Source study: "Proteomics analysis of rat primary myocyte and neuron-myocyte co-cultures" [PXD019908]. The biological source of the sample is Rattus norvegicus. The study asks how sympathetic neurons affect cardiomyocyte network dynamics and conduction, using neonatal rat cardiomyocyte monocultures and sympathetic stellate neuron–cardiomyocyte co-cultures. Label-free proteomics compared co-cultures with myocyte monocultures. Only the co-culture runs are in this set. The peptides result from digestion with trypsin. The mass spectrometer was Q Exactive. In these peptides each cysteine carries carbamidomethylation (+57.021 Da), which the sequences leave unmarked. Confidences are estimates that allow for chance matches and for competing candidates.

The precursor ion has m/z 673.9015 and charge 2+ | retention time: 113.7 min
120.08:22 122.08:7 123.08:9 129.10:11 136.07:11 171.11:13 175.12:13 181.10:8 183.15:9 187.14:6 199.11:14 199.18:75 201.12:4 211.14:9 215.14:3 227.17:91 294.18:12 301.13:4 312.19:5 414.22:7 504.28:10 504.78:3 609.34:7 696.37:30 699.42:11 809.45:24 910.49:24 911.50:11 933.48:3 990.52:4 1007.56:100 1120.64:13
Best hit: ILLPTLSSFISR [very high]
Modified residues: none | Theoretical neutral mass: 1345.7969 Da | Precursor error: -6.3 ppm | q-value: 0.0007 | Protein match: Guided entry of tail-anchored proteins factor 1 (Get1, Q6P6S5) | Position in protein: 26-37 | Species: Rattus norvegicus | Residues whose order the peaks leave open: S8-S11
Annotation: 120.08 F immonium, 171.11 internal-PT-28, 175.12 y1, 181.10 internal-PT-18, 183.15 internal-LP-28, 187.14 internal-TL-28, 199.11 internal-PT, 199.18 a2, 201.12 internal-LS, 211.14 internal-LP, 215.14 internal-TL, 227.17 b2, 312.19 internal-LPT, 504.28 y9^2, 609.34 y5, 696.37 y6, 809.45 y7, 910.49 y8, 990.52 y9-17, 1007.56 y9, 1120.64 y10